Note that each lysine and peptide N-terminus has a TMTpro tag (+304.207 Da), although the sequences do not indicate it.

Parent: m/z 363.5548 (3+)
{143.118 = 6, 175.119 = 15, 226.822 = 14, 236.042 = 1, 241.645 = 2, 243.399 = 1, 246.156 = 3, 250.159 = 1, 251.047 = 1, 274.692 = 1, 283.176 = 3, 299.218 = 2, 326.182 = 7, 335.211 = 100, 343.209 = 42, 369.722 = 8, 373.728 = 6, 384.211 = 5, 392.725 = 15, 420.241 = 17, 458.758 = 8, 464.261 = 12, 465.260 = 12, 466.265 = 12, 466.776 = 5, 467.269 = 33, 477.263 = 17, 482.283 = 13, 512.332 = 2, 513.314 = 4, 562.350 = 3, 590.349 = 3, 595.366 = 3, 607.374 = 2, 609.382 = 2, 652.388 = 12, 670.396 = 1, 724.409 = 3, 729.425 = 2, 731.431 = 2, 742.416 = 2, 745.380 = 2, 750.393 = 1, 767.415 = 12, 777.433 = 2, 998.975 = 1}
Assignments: y6++ at 335.21; y3+ at 343.21; b2+ at 477.26; b1+ at 420.24; y1+ at 175.12; y4-NH3+ at 482.28; y6-NH3+ at 652.39; y3-NH3+ at 326.18; b4++ at 373.73; b3+ at 590.35; y5-NH3+ at 595.37; a3+ at 562.35; y2+ at 246.16; b4-NH3+ at 729.43; y4-NH3++ at 241.65; y4++ at 250.16
Match: N[Deamidated]GLRPAR, probability 0.99
Molecular formula: C40[13C]7H82N14[15N]2O13
Monoisotopic mass: 1087.6423 Da
Share of listed intensity explained: 58%
Neutral mass: 1087.643 Da
Stretches of unproven order: none

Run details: Protease for the digest: trypsin. MS used: Orbitrap Fusion Lumos.